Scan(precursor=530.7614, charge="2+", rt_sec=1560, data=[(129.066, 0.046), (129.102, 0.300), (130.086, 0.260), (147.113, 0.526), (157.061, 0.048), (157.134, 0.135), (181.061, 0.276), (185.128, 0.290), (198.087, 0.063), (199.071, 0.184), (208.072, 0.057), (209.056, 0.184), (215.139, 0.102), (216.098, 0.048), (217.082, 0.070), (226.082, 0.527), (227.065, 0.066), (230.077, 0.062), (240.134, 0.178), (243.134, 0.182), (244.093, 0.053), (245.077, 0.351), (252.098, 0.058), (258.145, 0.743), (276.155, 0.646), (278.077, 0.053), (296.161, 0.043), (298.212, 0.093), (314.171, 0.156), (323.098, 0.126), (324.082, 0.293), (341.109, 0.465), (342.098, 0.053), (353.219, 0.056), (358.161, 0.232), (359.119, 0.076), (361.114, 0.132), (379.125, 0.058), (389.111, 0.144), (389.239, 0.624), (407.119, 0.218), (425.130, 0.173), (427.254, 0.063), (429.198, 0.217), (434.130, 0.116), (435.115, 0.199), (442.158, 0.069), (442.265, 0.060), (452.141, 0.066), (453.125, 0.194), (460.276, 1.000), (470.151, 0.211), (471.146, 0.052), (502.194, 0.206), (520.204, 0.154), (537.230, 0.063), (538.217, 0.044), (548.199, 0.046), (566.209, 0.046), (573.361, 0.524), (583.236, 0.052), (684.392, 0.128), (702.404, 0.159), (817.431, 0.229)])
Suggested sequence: ENDELALEK (high, 99%)
Molecular formula: C44H73N11O19
Monoisotopic mass: 1059.5084 Da
Bonds covered: 7 of 8
Precursor neutral mass: 1059.508 Da
Assigned peaks:
460.276: y4
258.145: y2-H2O
276.155: y2
389.239: y3
226.082: b2-H2O
147.113: y1
573.361: y5
341.109: b3-H2O
245.077: internal DE
129.102: y1-H2O
185.128: internal LA
130.086: y1-NH3
358.161: internal DEL
817.431: y7
429.198: internal DELA
470.151: b4-H2O
243.134: internal EL
702.404: y6
314.171: internal ELA
157.134: internal LA-CO
684.392: y6-H2O
215.139: internal EL-CO
298.212: internal LAL
359.119: b3
217.082: internal DE-CO
227.065: b2-NH3
427.254: internal ELAL
230.077: internal ND
442.265: y4-H2O
244.093: b2
583.236: b5-H2O
216.098: a2
296.161: internal ELA-H2O

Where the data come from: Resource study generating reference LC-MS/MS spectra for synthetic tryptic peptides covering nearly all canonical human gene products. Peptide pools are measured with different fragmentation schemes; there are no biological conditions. Conditions of this sample: run type: standard. The data were collected using HCD fragmentation. Material: synthetic peptides.